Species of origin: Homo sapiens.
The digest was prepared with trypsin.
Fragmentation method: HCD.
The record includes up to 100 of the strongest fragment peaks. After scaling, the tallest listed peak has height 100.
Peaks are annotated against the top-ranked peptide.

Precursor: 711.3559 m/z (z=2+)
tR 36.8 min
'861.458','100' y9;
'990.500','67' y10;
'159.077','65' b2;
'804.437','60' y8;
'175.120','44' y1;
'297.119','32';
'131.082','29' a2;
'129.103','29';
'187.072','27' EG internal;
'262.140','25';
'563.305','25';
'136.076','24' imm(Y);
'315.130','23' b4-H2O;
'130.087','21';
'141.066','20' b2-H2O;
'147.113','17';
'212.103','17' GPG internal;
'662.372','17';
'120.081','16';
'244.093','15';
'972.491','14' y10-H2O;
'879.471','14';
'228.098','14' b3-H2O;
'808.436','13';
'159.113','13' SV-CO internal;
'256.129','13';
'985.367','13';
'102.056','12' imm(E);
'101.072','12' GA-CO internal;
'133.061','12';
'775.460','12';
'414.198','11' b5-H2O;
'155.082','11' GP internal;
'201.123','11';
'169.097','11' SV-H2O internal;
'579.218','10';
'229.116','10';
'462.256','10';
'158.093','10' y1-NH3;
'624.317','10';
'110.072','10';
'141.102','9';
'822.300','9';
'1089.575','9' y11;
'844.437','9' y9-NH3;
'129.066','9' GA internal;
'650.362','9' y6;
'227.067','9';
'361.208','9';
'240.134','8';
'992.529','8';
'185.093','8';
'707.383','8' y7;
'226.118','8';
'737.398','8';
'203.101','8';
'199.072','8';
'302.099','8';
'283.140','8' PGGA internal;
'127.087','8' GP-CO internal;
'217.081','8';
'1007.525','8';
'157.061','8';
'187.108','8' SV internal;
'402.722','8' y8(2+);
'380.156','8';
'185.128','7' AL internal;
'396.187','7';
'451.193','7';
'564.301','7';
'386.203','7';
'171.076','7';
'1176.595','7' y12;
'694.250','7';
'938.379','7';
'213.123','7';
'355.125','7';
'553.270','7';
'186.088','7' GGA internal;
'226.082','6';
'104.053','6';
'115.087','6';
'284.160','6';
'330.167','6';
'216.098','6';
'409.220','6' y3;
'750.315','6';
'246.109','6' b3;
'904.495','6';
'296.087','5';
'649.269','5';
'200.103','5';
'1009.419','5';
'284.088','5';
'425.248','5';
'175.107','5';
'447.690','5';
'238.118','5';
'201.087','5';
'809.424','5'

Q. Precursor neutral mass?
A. Evaluating 2 × (m/z − 1.00728) gives 1420.697 Da.

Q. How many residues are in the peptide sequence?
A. It contains 15 residues.

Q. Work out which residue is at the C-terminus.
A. R, that is, arginine.

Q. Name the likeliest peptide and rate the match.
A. {"SASSVEGPGGALYAR": "secure, 99%"}

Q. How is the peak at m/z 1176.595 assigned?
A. The identity of the m/z 1176.595 peak is y12: the last 12 residues (SVEGPGGALYAR), charge 1+.

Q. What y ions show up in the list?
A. y1, y3, y6, y7, y8, y9, y10, y11 and y12.